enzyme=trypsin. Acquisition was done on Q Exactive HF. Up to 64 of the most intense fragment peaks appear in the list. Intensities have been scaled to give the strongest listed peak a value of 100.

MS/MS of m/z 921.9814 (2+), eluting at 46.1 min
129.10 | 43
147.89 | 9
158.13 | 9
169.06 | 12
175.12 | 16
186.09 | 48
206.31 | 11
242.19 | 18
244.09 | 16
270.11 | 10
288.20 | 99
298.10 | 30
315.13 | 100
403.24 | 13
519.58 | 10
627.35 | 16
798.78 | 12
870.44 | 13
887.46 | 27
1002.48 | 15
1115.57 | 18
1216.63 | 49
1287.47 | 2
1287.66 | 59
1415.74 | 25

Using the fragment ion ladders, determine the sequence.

From precursor m/z 921.9814 and charge 2+, the neutral mass comes to 1841.948 Da.

For the y series, read from the C-terminus and start from water plus a proton (19.018):
y1 175.12: +156.10 = R
y2 288.20: +113.08 = L/I
y3 403.24: +115.04 = D
y ion 887.46: +484.22 = unidentified residues
y ion 1002.48: +115.02 = D
y ion 1115.57: +113.09 = L/I
y ion 1216.63: +101.06 = T
y ion 1287.66: +71.03 = A
y ion 1415.74: +128.08 = K
Last y -> MH+ (whole peptide): 427.22 = unidentified residues

b ladder (N-terminus first), start = proton (1.007):
b2 186.09: +185.08 = a mass that would fit A + N, or G + Q
b3 315.13: +129.04 = E
b ion 627.35: +312.22 = perhaps R + R

b 315.13 plus y 1415.74 differs from the neutral mass plus two protons by 113.09 = L/I

The steps fix [gap 185.08]ELKATLD[gap 484.22]DLR, where a mass stands for residues that they leave open. I and L are not distinguished.

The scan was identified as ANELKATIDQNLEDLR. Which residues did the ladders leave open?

185.08 Da is AN, whose residues add up to 185.080.
484.22 Da is QNLE, whose residues add up to 484.228.
Its calculated mass is 1841.948 Da, and the precursor gives 1841.948.

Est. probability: 0.99
Fragment matches: 175.12 is y1, 288.20 is y2, 403.24 is y3, 887.46 is y7, 1002.48 is y8, 1115.57 is y9, 1216.63 is y10, 1287.66 is y11, 1415.74 is y12, 186.09 is b2, 315.13 is b3, 627.35 is b6, 870.44 is y7-NH3, 169.06 is b2-NH3, 298.10 is b3-NH3, 242.19 is int. LK, 244.09 is int. NE